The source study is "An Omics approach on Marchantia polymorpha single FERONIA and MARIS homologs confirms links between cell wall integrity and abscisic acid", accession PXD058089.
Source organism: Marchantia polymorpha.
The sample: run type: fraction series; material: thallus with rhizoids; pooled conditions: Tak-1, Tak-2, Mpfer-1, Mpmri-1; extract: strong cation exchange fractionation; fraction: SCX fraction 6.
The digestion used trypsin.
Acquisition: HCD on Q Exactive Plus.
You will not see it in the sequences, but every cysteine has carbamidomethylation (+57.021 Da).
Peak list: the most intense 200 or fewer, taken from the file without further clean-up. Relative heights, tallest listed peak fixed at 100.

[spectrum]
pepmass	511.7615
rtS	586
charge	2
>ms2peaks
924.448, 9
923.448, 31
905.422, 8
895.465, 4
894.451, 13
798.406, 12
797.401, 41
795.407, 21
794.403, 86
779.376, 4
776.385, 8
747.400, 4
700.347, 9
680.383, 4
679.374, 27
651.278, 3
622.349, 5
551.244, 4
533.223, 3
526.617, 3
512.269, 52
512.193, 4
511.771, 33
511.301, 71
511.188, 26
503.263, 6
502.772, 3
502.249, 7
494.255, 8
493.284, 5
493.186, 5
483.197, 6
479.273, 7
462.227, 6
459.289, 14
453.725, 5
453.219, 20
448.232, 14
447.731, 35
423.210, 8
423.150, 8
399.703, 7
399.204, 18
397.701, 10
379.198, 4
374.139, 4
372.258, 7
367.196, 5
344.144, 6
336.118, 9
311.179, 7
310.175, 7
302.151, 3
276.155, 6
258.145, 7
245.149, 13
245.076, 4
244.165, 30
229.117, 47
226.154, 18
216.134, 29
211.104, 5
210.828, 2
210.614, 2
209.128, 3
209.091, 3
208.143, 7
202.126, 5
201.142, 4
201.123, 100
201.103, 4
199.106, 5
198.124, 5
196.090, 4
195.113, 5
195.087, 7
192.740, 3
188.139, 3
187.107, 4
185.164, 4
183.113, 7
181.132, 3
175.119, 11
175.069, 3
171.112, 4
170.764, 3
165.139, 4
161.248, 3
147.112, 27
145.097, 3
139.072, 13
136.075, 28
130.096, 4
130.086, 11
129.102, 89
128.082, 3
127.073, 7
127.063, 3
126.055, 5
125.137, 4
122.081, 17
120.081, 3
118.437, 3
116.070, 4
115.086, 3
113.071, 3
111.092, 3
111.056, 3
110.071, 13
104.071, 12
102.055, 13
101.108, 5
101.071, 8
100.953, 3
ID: VEDGYSKPK
Confidence: very strong, 99%
Mass error: +0.4 ppm
Backbone bonds with an ion: 8 of 8
Stretches of unproven order: none
Explained peaks:
- y1, 147.112
- y2, 244.165
- y3, 372.258
- y4, 459.289
- y5, 622.349
- y6, 679.374
- y7, 794.403
- y7++, 397.701
- y8, 923.448
- y8++, 462.227
- b2, 229.117
- b3, 344.144
- y1-H2O, 129.102
- y1-NH3, 130.086
- y2-H2O, 226.154
- y7-H2O, 776.385
- y8-H2O, 905.422
- y8-H2O++, 453.219
- b2-H2O, 211.104
- a2, 201.123
- SK-CO internal, 188.139
- SK-H2O internal, 198.124
- SK internal, 216.134
- ED internal, 245.076
- DGY internal, 336.118
- YSK internal, 379.198
- DGYS internal, 423.150
- imm. K, 101.108
- imm. E, 102.055
- imm. Y, 136.075
- a2 13C, 202.126
- y8-H2O++ 13C, 453.725
- y6 13C, 680.383
- y7 13C, 795.407
- y8 13C, 924.448